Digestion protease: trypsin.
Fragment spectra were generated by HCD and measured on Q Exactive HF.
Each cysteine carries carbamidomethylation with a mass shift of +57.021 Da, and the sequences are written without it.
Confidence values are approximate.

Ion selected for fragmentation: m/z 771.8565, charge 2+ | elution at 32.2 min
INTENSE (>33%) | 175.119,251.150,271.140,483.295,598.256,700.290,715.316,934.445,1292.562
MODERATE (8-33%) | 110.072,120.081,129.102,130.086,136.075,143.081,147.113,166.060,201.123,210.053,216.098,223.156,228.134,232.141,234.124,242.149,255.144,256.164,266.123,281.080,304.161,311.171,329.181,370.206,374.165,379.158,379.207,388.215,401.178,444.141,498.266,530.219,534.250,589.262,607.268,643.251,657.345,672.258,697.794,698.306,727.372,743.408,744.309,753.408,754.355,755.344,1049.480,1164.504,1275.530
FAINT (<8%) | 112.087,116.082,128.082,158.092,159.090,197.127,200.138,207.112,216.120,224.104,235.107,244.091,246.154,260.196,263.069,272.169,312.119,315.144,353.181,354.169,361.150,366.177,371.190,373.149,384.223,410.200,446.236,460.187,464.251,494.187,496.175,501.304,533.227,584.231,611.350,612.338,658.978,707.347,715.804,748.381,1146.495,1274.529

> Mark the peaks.
m/z 175.119: y1
m/z 304.161: y2
m/z 534.250: y4
m/z 748.381: y6
m/z 934.445: y8
m/z 1049.480: y9
m/z 1164.504: y10
m/z 1292.562: y11
m/z 715.316: y12++
m/z 251.150: b2
m/z 379.207: b3
m/z 158.092: y1-NH3
m/z 366.177: y6-NH3++
m/z 1146.495: y10-H2O
m/z 1274.529: y11-H2O
m/z 1275.530: y11-NH3
m/z 223.156: a2
m/z 496.175: HQDN(deam) internal
m/z 110.072: immonium H
m/z 112.087: immonium R-NH3

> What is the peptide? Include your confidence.
LHQDN(deam)GETITEER
Confidence: 99%